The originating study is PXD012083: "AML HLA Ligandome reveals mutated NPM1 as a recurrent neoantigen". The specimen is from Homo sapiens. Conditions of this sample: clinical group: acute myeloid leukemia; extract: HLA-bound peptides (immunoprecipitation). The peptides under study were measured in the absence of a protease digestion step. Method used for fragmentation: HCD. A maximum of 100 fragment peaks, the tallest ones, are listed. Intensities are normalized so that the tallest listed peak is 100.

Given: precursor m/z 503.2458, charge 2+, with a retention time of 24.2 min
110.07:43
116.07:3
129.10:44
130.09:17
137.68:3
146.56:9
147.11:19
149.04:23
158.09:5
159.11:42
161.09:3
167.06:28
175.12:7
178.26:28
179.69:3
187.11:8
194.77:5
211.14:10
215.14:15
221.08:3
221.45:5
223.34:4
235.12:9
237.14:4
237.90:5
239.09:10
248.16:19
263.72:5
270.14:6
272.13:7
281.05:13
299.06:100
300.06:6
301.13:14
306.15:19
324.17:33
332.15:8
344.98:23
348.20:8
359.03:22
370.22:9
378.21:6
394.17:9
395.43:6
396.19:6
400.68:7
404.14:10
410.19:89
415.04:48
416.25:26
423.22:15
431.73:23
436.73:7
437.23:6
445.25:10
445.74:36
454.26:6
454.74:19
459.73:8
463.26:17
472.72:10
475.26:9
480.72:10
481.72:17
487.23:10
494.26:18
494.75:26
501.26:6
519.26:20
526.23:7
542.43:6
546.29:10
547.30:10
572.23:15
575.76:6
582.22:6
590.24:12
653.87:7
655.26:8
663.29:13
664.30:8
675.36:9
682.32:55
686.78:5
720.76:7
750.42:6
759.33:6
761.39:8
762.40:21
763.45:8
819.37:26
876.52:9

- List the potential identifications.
  SVHYCPATK (secure)

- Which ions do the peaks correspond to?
  imm H 110.07, y1-H2O+ 129.10, y1-NH3+ 130.09, y1+ 147.11, a2+ 159.11, b2+ 187.11, y2+ 248.16, PAT internal 270.14, b3-H2O+ 306.15, b3+ 324.17, HYC internal 404.14, y7++ 410.19, y4+ 416.25, y8++ 459.73, b4+ 487.23, y5-H2O+ 501.26, y5+ 519.26, b5-H2O+ 572.23, b5+ 590.24, y6-H2O+ 664.30, y6+ 682.32, y7+ 819.37

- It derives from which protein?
  DNA replication licensing factor MCM3 (MCM3, P25205), residues 144 to 152.

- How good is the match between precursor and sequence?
  A theoretical m/z of 503.2448 puts the error at +2.1 ppm.

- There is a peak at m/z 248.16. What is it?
  m/z 248.16, ion y2+, the last 2 residues (TK), charge 1+.

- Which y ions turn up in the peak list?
  y1, y2, y4, y5, y6, y7 and y8.